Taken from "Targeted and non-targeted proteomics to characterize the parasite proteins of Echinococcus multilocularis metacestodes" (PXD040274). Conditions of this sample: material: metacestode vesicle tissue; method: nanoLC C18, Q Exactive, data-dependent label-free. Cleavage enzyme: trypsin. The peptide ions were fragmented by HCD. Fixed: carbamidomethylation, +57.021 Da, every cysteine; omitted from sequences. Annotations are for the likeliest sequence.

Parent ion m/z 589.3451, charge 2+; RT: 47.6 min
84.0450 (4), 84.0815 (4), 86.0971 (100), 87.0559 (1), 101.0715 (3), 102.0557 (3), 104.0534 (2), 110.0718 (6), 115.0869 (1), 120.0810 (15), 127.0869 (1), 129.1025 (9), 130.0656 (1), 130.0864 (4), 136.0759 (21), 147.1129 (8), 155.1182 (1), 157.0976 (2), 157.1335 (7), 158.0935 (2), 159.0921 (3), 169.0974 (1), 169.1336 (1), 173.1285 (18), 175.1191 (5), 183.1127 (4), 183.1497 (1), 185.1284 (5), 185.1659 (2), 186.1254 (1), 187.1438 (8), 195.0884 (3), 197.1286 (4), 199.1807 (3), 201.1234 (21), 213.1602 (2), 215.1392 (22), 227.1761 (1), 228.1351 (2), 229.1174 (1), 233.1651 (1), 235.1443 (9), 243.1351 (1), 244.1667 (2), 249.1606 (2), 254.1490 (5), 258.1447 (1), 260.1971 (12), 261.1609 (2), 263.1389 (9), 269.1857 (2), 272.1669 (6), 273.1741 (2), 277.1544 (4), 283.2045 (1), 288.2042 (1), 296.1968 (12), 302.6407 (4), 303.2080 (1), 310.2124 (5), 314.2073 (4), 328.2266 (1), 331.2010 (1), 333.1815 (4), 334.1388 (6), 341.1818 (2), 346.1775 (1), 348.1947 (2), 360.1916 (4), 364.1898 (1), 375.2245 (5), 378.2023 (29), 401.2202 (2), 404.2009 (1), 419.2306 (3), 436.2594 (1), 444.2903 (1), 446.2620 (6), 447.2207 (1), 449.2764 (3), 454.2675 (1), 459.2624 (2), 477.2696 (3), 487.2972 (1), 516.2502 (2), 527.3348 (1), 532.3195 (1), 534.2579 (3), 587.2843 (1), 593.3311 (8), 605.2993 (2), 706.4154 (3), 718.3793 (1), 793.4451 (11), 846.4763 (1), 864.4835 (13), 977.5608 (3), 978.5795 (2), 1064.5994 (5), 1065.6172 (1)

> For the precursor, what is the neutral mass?
1176.676 Da, obtained as 2 × (m/z − 1.00728).

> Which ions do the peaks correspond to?
y1 at 147.1129; y2 at 260.1971; y3 at 375.2245; y4 at 446.2620; y5 at 593.3311; y6 at 706.4154; y7 at 793.4451; y8 at 864.4835; y9 at 977.5608; y10 at 1064.5994; b2 at 201.1234; b3 at 314.2073; y1-H2O at 129.1025; y1-NH3 at 130.0864; y8-H2O at 846.4763; b2-H2O at 183.1127; b3-H2O at 296.1968; b5-H2O at 454.2675; a2 at 173.1285; IA-CO internal at 157.1335; IA internal at 185.1284; DL internal at 229.1174; LF-CO internal at 233.1651; LF internal at 261.1609; FAD internal at 334.1388; SLF internal at 348.1947; ASLF internal at 419.2306; LFAD internal at 447.2207; imm K-NH3 at 84.0815; imm L/I at 86.0971; imm F at 120.0810

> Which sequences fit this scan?
ISIASLFADLK 99%

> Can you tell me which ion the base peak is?
The peak at m/z 86.0971 is the ion imm L/I, which here means the immonium ion of leucine or isoleucine.

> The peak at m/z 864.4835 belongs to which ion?
m/z 864.4835 corresponds to y8, i.e. the last 8 residues (ASLFADLK), charge 1+.

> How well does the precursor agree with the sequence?
By calculation the m/z is 589.3450, which means an error of +0.2 ppm.